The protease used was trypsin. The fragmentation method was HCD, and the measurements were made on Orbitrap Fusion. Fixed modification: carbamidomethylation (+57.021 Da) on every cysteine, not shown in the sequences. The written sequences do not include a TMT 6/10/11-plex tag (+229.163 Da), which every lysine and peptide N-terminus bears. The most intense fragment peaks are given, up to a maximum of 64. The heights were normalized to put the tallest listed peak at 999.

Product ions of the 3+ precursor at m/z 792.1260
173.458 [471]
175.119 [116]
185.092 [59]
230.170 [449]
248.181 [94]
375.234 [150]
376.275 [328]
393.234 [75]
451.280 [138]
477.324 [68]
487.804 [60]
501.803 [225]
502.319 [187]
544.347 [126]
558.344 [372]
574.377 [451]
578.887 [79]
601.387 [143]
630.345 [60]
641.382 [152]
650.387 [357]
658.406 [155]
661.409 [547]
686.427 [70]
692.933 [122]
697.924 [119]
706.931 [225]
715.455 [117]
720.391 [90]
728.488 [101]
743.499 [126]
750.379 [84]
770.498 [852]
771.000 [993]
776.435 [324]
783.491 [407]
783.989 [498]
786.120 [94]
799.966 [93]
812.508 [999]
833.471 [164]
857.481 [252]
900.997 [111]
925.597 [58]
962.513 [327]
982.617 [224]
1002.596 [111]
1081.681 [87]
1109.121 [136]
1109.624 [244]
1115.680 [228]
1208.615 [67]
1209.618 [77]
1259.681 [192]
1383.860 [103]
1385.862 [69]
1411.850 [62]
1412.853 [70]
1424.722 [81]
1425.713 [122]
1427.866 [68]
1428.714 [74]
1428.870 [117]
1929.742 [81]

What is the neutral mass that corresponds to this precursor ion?
In daltons, 2373.356, from (m/z − 1.00728) × 3.

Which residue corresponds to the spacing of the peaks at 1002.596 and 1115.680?
The two peaks differ by 113.084; this matches leucine or isoleucine (L/I), residue mass 113.084.

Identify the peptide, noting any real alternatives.
GQKETLPSIWDSPTK (0.99)

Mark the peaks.
376.275 (y1), 477.324 (y2), 574.377 (y3), 661.409 (y4), 776.435 (y5), 962.513 (y6), 1259.681 (y9), 630.345 (y9++), 451.280 (b4++), 1002.596 (b5), 501.803 (b5++), 1115.680 (b6), 558.344 (b6++), 650.387 (b8++), 1412.853 (b9), 706.931 (b9++), 799.966 (b10++), 857.481 (b11++), 900.997 (b12++), 641.382 (b8-H2O++), 697.924 (b9-H2O++), 786.120 (parent-H2O+++), 230.170 (cleaved tag)